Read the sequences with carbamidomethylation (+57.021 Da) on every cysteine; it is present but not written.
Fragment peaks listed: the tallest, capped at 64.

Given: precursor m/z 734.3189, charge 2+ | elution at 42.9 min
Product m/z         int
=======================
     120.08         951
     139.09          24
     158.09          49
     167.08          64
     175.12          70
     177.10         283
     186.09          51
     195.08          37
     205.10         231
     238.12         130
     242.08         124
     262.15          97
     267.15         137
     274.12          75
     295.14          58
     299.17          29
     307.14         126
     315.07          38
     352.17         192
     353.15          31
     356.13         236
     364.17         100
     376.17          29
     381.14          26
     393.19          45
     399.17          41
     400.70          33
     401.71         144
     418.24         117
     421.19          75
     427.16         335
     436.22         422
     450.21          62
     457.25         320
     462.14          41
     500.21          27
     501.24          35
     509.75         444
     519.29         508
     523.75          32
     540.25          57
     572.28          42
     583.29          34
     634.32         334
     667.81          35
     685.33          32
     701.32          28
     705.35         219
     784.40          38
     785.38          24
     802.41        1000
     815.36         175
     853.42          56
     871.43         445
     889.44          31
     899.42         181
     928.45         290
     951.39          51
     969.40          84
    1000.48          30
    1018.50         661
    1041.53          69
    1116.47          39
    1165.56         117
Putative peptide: GFFFS[Phospho]PADTGVSR 99%
Elemental formula: C64H91N16O22P
Calculated mass: 1466.6231 Da
Matched intensity: 69%
Bonds covered: 10 of 12
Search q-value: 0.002
Neutral mass: 1466.623 Da
Stretches of unproven order: G1-F2, G10-V11
Fragment ions: 175.12: y1; 262.15: y2; 418.24: y4; 519.29: y5; 634.32: y6; 705.35: y7; 802.41: y8; 401.71: y8++; 969.40: y9; 1116.47: y10; 205.10: b2; 352.17: b3; 158.09: y1-NH3; 784.40: y8-H2O; 785.38: y8-NH3; 393.19: y8-NH3++; 871.43: y9-H3PO4; 951.39: y9-H2O; 436.22: y9-H3PO4++; 1018.50: y10-H3PO4; 509.75: y10-H3PO4++; 1165.56: y11-H3PO4; 583.29: y11-H3PO4++; 177.10: a2; 685.33: parent-H3PO4++; 267.15: internal FF-CO; 295.14: internal FF; 315.07: internal FS[Phospho]; 462.14: internal FFS[Phospho]; 120.08: imm. F

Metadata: Digest: trypsin. Data were collected on Orbitrap Fusion.